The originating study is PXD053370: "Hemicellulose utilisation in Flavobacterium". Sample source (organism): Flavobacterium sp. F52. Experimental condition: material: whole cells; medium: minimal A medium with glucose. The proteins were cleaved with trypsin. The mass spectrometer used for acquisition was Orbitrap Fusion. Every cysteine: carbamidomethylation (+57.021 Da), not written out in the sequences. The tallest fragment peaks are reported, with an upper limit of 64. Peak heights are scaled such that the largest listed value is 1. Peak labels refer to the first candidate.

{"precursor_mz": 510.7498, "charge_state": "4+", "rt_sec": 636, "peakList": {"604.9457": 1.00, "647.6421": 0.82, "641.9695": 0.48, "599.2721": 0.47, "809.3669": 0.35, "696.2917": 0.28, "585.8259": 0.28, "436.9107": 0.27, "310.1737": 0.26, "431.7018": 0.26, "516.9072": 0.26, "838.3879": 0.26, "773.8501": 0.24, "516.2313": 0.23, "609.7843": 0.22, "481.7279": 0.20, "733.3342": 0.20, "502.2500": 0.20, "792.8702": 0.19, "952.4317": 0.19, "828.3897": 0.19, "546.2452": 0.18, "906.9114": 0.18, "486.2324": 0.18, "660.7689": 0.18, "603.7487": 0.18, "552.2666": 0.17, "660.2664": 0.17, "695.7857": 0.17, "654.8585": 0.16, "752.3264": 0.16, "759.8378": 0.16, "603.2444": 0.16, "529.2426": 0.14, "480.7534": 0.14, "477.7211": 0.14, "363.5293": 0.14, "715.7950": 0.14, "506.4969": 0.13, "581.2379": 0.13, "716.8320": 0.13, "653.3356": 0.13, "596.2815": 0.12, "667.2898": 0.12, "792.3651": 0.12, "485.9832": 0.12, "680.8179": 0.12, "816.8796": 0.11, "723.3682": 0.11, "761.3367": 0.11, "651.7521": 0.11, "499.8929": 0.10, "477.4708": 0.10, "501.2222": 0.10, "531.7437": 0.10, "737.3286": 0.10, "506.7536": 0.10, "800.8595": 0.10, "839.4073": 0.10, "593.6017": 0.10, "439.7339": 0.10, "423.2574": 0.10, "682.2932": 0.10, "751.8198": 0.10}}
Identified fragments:
310.1737  y2+ +YK
423.2574  y3+ +L
723.3682  y6+ +DNA
838.3879  y7+ +D
952.4317  y8+ +N
792.3651  y14++
906.9114  y17++ +GTA
604.9457  y17+++
647.6421  y18+++ +K
485.9832  y18++++
480.7534  b10++
363.5293  b11+++ +Q
716.8320  b14++ +NDD
773.8501  b15++ +N
516.2313  b15+++
809.3669  b16++ +A
531.7437  y9-H2O++
800.8595  b16-NH3++
506.4969  parent-NH3++++
486.2324  y18++++ M+1
792.8702  y14++ M+1
Best match: VKGTASHAAHQNDDNALYK
Confidence in the match: very high, 99%
Molecular formula: C86H134N28O30
Error: -5.9 ppm
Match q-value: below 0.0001
Precursor neutral mass: 2038.970 Da
Stretches of unproven order: G3-A5, S6-H10, Y18-K19